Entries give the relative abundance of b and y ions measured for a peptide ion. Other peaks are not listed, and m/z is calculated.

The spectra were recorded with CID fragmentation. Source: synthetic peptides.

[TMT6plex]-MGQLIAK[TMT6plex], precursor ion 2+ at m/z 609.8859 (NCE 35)
BEGIN PEAKS
mz=858.561; rel=79; id=y6
mz=843.496; rel=39; id=b6
mz=801.540; rel=14; id=y5
mz=772.459; rel=68; id=b5
mz=673.481; rel=47; id=y4
mz=659.375; rel=70; id=b4
mz=560.397; rel=76; id=y3
mz=546.291; rel=67; id=b3
mz=447.313; rel=100; id=y2
mz=418.232; rel=17; id=b2
mz=401.273; rel=1; id=y5 2+
mz=376.276; rel=56; id=y1
mz=361.211; rel=32; id=b1
END PEAKS

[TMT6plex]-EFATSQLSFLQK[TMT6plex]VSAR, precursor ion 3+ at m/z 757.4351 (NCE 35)
BEGIN PEAKS
mz=1592.932; rel=2; id=y12
mz=1505.900; rel=2; id=y11
mz=1481.784; rel=4; id=b11
mz=1377.842; rel=9; id=y10
mz=1353.725; rel=9; id=b10
mz=1264.757; rel=26; id=y9
mz=1240.641; rel=9; id=b9
mz=1177.725; rel=15; id=y8
mz=1093.573; rel=15; id=b8
mz=1048.593; rel=60; id=b15 2+
mz=1030.657; rel=26; id=y7
mz=1013.075; rel=32; id=b14 2+
mz=1006.541; rel=23; id=b7
mz=969.559; rel=38; id=b13 2+
mz=956.546; rel=100; id=y15 2+
mz=920.024; rel=36; id=b12 2+
mz=917.573; rel=34; id=y6
mz=893.457; rel=47; id=b6
mz=883.012; rel=51; id=y14 2+
mz=847.494; rel=38; id=y13 2+
mz=796.970; rel=21; id=y12 2+
mz=789.514; rel=23; id=y5
mz=765.398; rel=13; id=b5
mz=689.424; rel=30; id=y10 2+
mz=678.366; rel=40; id=b4
mz=632.882; rel=32; id=y9 2+
mz=589.366; rel=19; id=y8 2+
mz=577.318; rel=36; id=b3
mz=515.832; rel=9; id=y7 2+
mz=506.281; rel=28; id=b2
mz=459.290; rel=6; id=y6 2+
mz=432.257; rel=11; id=y4
mz=395.261; rel=4; id=y5 2+
mz=359.213; rel=30; id=b1
mz=333.188; rel=9; id=y3
END PEAKS

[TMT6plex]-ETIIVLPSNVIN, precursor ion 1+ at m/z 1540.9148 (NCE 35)
BEGIN PEAKS
mz=1408.861; rel=36; id=b11
mz=1295.777; rel=25; id=b10
mz=1196.709; rel=6; id=b9
mz=1082.666; rel=3; id=b8
mz=995.634; rel=1; id=b7
mz=898.581; rel=100; id=b6
mz=785.497; rel=59; id=b5
mz=756.425; rel=3; id=y7
mz=686.429; rel=34; id=b4
mz=643.341; rel=3; id=y6
mz=573.345; rel=15; id=b3
mz=460.260; rel=4; id=b2
END PEAKS

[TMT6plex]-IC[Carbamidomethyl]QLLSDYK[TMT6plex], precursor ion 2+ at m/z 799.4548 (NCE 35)
BEGIN PEAKS
mz=1255.655; rel=21; id=y8
mz=1222.634; rel=6; id=b8
mz=1095.625; rel=5; id=y7
mz=1059.571; rel=87; id=b7
mz=967.566; rel=12; id=y6
mz=944.544; rel=8; id=b6
mz=857.512; rel=23; id=b5
mz=854.482; rel=21; id=y5
mz=744.428; rel=25; id=b4
mz=741.398; rel=25; id=y4
mz=654.366; rel=8; id=y3
mz=631.344; rel=18; id=b3
mz=539.339; rel=100; id=y2
mz=503.285; rel=8; id=b2
mz=376.276; rel=9; id=y1
mz=343.254; rel=10; id=b1
END PEAKS